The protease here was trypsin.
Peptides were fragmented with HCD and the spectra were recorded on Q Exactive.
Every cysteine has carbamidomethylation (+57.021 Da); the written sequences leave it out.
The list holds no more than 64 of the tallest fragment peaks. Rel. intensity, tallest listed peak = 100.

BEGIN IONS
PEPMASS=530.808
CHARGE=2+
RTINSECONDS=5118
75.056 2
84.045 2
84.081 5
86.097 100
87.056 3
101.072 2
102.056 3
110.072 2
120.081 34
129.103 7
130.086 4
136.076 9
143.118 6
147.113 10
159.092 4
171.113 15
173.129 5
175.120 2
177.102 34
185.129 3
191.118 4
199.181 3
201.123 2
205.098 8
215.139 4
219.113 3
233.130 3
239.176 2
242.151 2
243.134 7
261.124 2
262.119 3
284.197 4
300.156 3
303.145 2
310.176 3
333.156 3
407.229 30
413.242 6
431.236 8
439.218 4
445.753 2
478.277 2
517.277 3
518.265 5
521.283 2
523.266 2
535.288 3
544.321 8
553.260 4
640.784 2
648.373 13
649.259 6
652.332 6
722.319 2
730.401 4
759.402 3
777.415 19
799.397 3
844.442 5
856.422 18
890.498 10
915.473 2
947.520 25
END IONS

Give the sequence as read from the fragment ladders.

The neutral mass calculated from the precursor m/z 530.808 and charge 2+ is 1059.601 Da.

y series, read from the C-terminus, starting from water plus a proton (19.018):
y1 147.113: +128.095 = K
y2 310.176: +163.063 = Y
y3 407.229: +97.053 = P
y4 535.288: +128.059 = Q
y5 648.373: +113.085 = L/I
y6 777.415: +129.042 = E
y7 890.498: +113.083 = L/I
y8 947.520: +57.022 = G
Whole peptide (MH+) minus the last y ion: 113.09 = L/I

The b-ion series, read from the N-terminus, with a start of 1.007 (one proton):
b2 171.113: +170.106 = tentatively A + V, or G + L/I, order unknown
b3 284.197: +113.084 = L/I
b4 413.242: +129.045 = E

Peptide matched to the spectrum: LGLELQPYK, computed mass 1059.596 Da. Telling L from I takes more than these masses.

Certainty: near certain, 99%
Annotated peaks:
ion	m/z
imm. E-H2O	84.045
imm. K-NH3	84.081
imm. L/I	86.097
imm. Q	101.072
imm. E	102.056
y1-H2O	129.103
y1-NH3	130.086
imm. Y	136.076
a2	143.118
y1	147.113
b2	171.113
int LE-CO	215.139
int PY-CO	233.130
int LQ	242.151
int LE	243.134
int PY	261.124
b3	284.197
int GLE	300.156
y2	310.176
y3	407.229
b4	413.242
y7²⁺	445.753
y4-H2O	517.277
y4-NH3	518.265
y4	535.288
y5	648.373
y6-H2O	759.402
y6	777.415
y7	890.498
y8	947.520
Looks chimeric with: GFGFVNYEK (2+, m/z 530.76): b2 205.098, b3 262.119, y3 439.218, y4 553.260, y5 652.332, y6 799.397, y7 856.422